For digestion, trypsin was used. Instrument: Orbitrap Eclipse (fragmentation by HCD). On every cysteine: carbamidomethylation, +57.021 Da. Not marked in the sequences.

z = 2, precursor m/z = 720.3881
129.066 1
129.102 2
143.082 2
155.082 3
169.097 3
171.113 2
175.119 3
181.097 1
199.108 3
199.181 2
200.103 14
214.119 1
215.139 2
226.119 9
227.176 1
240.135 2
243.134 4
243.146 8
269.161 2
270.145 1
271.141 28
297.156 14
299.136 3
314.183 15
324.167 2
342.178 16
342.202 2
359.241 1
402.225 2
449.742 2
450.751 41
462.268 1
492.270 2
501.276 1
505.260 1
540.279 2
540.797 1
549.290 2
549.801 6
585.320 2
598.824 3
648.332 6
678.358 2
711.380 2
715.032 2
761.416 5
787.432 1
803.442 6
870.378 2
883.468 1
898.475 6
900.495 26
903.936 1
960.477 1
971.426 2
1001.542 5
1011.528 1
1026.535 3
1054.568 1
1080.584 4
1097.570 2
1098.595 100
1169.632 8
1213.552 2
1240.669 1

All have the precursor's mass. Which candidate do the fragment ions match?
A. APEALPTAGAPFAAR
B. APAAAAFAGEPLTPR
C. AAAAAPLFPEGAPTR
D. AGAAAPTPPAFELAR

Which one? D, AGAAAPTPPAFELAR.

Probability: 99%
Annotation:
mz,ion
175.119,y1
359.241,y3
803.442,y7
402.225,y7++
900.495,y8
450.751,y8++
1001.542,y9
501.276,y9++
1098.595,y10
549.801,y10++
1169.632,y11
585.320,y11++
1240.669,y12
129.066,b2
200.103,b3
271.141,b4
342.178,b5
540.279,b7
883.468,y8-NH3
492.270,y9-H2O++
1080.584,y10-H2O
540.797,y10-H2O++
324.167,b5-H2O
243.146,a4
314.183,a5
711.380,precursor-H2O++
143.082,internal-AA
169.097,internal-AP
171.113,internal-PT-CO
181.097,internal-PT-H2O
199.108,internal-PT
214.119,internal-AAA
215.139,internal-EL-CO
240.135,internal-AAP
243.134,internal-EL
270.145,internal-APT